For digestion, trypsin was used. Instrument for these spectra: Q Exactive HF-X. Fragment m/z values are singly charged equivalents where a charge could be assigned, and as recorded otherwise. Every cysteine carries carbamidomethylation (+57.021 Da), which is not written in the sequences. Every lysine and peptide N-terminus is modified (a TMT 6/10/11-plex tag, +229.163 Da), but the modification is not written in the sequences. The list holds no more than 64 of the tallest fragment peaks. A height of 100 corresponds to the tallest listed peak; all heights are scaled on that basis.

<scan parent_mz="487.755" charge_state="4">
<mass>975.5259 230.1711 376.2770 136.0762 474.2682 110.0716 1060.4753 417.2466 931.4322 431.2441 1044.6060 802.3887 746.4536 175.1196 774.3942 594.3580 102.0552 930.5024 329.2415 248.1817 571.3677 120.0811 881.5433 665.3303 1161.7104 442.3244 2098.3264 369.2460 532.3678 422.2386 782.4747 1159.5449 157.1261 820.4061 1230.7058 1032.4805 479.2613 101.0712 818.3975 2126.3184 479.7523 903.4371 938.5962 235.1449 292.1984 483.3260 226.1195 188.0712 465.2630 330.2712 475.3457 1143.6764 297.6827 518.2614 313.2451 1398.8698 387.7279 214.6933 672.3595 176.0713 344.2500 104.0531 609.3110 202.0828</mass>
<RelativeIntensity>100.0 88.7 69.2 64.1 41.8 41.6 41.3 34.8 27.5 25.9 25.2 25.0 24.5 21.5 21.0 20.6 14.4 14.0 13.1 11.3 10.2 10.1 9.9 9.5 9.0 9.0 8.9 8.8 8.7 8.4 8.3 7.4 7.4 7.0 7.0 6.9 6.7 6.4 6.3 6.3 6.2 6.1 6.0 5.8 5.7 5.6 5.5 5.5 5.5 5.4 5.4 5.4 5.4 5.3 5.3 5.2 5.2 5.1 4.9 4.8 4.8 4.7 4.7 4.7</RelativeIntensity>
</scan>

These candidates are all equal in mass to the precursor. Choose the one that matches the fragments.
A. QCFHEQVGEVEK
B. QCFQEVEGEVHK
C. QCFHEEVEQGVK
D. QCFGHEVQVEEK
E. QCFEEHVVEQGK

Candidate C. Ion matches (b and y): 5 for A, 3 for B, 9 for C, 4 for D and 5 for E.

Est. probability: 0.99
Peak assignments:
y1	376.2770
y2	475.3457
y3	532.3678
b2	518.2614
b3	665.3303
b4	802.3887
b5	931.4322
b6	1060.4753
b7	1159.5449
a4	774.3942
a5	903.4371
a6	1032.4805
Imm-Q	101.0712
Imm-E	102.0552
Imm-H	110.0716
Imm-F	120.0811
whole tag	230.1711